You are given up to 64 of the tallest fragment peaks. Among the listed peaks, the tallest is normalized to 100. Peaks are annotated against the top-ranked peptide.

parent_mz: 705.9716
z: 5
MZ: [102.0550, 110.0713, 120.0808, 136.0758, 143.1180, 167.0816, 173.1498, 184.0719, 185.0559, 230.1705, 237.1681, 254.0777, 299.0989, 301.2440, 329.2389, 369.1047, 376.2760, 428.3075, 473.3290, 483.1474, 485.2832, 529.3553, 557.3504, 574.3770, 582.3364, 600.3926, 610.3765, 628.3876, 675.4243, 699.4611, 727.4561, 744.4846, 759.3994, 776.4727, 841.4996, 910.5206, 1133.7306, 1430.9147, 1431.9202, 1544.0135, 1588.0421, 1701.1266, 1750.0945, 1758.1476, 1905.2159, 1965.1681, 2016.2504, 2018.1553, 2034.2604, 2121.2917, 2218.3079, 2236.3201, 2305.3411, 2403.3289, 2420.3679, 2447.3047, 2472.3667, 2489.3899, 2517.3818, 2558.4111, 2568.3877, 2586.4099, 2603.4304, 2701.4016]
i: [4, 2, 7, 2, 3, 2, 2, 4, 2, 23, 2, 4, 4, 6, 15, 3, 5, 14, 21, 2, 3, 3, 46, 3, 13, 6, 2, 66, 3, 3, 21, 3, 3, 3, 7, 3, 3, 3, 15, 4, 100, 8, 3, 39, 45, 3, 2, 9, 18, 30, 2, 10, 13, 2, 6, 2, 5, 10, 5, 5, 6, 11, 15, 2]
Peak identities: y1 (376.2760) | y2 (473.3290) | y2++ (237.1681) | y3 (574.3770) | y4 (675.4243) | y5 (776.4727) | y6 (1133.7306) | y8 (1588.0421) | y9 (1701.1266) | y10 (1758.1476) | y11 (1905.2159) | y12 (2034.2604) | y13 (2121.2917) | y14 (2236.3201) | y15 (2403.3289) | b1 (329.2389) | b2 (428.3075) | b3 (557.3504) | b4 (628.3876) | b5 (727.4561) | b6 (841.4996) | y12-H2O (2016.2504) | y14-H2O (2218.3079) | y15-H3PO4 (2305.3411) | y16-H3PO4 (2420.3679) | y18-H3PO4 (2701.4016) | b4-H2O (610.3765) | b7-H3PO4 (910.5206) | a1 (301.2440) | a3 (529.3553) | a4 (600.3926) | a5 (699.4611) | immonium E (102.0550) | immonium F (120.0808) | intact tag (230.1705)
Putative peptide: [TMT6plex]-VVEAVNS[Phospho]DS[Phospho]DSEFGIPK[TMT6plex]K[TMT6plex]TTTPK[TMT6plex] (0.60); alternatively [TMT6plex]-VVEAVNS[Phospho]DSDS[Phospho]EFGIPK[TMT6plex]K[TMT6plex]TTTPK[TMT6plex] (0.30)
Too few site-determining ions to place the modification firmly.
Precursor neutral mass: 3524.822 Da

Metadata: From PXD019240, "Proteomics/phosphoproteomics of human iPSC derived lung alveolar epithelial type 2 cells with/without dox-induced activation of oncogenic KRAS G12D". Material from Homo sapiens was analysed. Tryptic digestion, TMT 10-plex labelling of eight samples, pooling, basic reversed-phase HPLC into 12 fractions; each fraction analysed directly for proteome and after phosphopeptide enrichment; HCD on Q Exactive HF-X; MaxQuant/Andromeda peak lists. Recorded for this sample: strain: iPSC line with NKX2-1 GFP and SFTPC tdTomato reporters; material: iPSC-derived alveolar epithelial type 2 cells; genotype: doxycycline-inducible KRAS G12D in AAVS1; extract: phosphopeptide enrichment; tmt mix: doxycycline vs vehicle. The digest was prepared with trypsin. Measurements were performed with Q Exactive HF-X as the instrument. These are deconvoluted peaks, so an ion of higher charge, the precursor included, can appear at its 1+ m/z.